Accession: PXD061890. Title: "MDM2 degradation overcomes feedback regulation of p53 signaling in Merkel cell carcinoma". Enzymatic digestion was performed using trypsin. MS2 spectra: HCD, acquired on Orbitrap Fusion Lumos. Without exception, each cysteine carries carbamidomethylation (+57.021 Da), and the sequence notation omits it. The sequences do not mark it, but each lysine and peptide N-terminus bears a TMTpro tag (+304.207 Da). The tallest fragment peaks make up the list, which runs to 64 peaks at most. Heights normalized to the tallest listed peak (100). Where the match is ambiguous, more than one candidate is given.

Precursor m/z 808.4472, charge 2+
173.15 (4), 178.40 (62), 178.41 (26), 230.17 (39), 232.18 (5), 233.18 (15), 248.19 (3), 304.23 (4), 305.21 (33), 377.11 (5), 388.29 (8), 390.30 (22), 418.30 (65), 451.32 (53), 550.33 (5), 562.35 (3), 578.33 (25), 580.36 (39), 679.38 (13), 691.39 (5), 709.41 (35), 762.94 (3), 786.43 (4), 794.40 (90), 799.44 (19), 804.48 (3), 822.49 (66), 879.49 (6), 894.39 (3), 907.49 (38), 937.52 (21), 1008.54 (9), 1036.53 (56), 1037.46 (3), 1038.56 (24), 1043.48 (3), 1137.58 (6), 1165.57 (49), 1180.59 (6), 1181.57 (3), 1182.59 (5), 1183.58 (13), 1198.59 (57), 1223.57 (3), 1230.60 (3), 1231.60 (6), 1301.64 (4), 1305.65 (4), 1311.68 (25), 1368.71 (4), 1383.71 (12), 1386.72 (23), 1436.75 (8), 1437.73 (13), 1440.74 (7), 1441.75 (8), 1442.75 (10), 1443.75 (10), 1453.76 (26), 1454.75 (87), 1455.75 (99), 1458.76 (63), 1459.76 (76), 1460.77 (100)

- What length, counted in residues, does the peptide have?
  A total of 8 residues.

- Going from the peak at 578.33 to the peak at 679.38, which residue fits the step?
  The difference is 101.05, which corresponds to threonine (T), residue mass 101.05.

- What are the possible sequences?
  LCTDLEEK
P(correct): 0.99

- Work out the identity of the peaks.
  - 451.32: y1
- 580.36: y2
- 709.41: y3
- 822.49: y4
- 937.52: y5
- 1038.56: y6
- 1198.59: y7
- 418.30: b1
- 578.33: b2
- 679.38: b3
- 794.40: b4
- 907.49: b5
- 1036.53: b6
- 1165.57: b7
- 562.35: y2-H2O
- 691.39: y3-H2O
- 804.48: y4-H2O
- 1180.59: y7-H2O
- 1181.57: y7-NH3
- 390.30: a1
- 550.33: a2
- 879.49: a5
- 1008.54: a6
- 1137.58: a7
- 799.44: p-H2O++
- 377.11: internal CTD
- 305.21: cleaved tag

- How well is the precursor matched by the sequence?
  With a calculated m/z of 808.4465, the error comes to +0.9 ppm.

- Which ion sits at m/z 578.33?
  You are looking at b2 at m/z 578.33, which corresponds to the first 2 residues (LC), charge 1+.

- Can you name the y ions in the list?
  y1, y2, y3, y4, y5, y6 and y7.